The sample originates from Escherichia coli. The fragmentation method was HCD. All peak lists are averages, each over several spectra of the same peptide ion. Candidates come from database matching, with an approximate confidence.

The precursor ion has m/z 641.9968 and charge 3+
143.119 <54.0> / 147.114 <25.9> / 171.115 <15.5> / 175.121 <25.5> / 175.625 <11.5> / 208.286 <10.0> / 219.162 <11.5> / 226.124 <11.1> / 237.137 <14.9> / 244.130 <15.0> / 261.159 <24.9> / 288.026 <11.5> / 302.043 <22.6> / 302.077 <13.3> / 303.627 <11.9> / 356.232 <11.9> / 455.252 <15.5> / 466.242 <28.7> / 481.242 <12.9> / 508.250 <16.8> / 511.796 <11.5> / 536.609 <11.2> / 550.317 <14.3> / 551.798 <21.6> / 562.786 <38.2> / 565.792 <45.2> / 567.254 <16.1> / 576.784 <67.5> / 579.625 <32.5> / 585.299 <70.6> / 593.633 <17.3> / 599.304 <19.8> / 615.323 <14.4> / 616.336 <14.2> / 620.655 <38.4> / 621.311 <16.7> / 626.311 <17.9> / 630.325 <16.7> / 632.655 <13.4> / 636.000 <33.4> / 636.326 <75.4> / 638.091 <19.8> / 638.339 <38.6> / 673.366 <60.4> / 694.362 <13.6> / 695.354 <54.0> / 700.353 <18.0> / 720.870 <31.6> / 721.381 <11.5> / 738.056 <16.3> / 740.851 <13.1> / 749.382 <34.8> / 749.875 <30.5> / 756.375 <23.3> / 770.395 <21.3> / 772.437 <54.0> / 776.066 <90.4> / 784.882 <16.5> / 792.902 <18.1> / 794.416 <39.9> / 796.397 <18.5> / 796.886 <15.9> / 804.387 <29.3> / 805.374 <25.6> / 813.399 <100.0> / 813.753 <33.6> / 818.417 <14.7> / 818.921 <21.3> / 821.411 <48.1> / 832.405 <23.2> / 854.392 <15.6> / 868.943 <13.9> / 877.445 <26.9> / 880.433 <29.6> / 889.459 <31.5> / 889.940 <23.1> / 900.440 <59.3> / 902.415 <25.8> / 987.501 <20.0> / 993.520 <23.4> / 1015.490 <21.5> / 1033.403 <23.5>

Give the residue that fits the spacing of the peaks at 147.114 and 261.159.
The residue matching the gap of 114.045 is asparagine (N), residue mass 114.043.

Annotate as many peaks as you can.
813.399  y17²⁺
636.326  p-NH3³⁺
585.299  y18³⁺
576.784  b12²⁺
673.366  y7
772.437  y8
143.119  a2
636.000  p-H2O³⁺
889.459  b19²⁺
880.433  b19-H2O²⁺
804.387  y17-H2O²⁺
877.445  y18²⁺
147.114  y1
902.415  b10
261.159  y2
756.375  y15²⁺
832.405  b18²⁺
1015.490  b11
987.501  a11
599.304  y6-NH3
626.311  b13²⁺
508.250  b11²⁺
784.882  y16²⁺
796.886  b17²⁺
171.115  b2
455.252  y9²⁺
244.130  y2-NH3
237.137  int(HV)
550.317  b6
616.336  y6
868.943  y18-NH3²⁺
694.362  b8
356.232  b4
511.796  y10²⁺

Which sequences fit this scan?
GLKGGHSGGEIHVGLGNANK plus a sodium ion in place of a proton (+21.982 Da), site not determined (confident)